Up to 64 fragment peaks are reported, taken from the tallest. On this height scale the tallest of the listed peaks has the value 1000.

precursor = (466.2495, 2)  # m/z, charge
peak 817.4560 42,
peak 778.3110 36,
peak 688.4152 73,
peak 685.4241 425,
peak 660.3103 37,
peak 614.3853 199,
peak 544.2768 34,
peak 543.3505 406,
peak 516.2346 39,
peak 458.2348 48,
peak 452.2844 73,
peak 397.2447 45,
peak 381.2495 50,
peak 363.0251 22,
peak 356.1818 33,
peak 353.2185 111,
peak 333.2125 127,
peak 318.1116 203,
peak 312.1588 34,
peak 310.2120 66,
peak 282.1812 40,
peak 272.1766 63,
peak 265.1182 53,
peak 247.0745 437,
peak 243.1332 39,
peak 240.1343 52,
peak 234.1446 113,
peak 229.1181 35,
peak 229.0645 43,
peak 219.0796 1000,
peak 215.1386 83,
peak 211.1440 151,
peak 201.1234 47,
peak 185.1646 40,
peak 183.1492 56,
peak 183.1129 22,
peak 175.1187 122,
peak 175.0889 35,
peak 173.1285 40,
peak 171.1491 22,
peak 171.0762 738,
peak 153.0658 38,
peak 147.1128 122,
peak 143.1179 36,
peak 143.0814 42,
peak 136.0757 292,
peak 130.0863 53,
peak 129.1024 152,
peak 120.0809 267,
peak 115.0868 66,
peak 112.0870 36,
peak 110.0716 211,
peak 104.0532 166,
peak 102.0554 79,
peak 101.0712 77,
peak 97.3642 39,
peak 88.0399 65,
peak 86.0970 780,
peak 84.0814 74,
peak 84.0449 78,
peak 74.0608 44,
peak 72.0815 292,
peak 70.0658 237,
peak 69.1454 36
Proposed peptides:
- DMAAPLVSK (confident)
Formula: C40H70N10O13S
Monoisotopic mass: 930.4845 Da
Precursor mass error: -0.0 ppm
Share of listed intensity explained: 66%
Cleavages seen: 6 of 8
Neutral mass: 930.484 Da
Ion assignments: imm. P at 70.07, imm. V at 72.08, imm. K-NH3 at 84.08, imm. L/I at 86.10, a1 at 88.04, imm. M at 104.05, internal-AA-CO at 115.09, y1-H2O at 129.10, y1-NH3 at 130.09, internal-AA at 143.08, y1 at 147.11, internal-PL-CO at 183.15, internal-PL at 211.14, y4-NH3(2+) at 215.14, a2 at 219.08, b2-H2O at 229.06, y2 at 234.14, internal-AAP at 240.13, b2 at 247.07, y5(2+) at 272.18, internal-APL at 282.18, internal-PLV at 310.21, b3 at 318.11, y3 at 333.21, internal-AAPL at 353.22, internal-APLV at 381.25, internal-PLVS at 397.24, y5 at 543.35, y6 at 614.39, y7 at 685.42

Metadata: The sample derives from Paracoccus denitrificans SD1. Enzyme used for proteolysis: trypsin. Acquisition details: instrument Orbitrap Exploris 480, fragmentation HCD.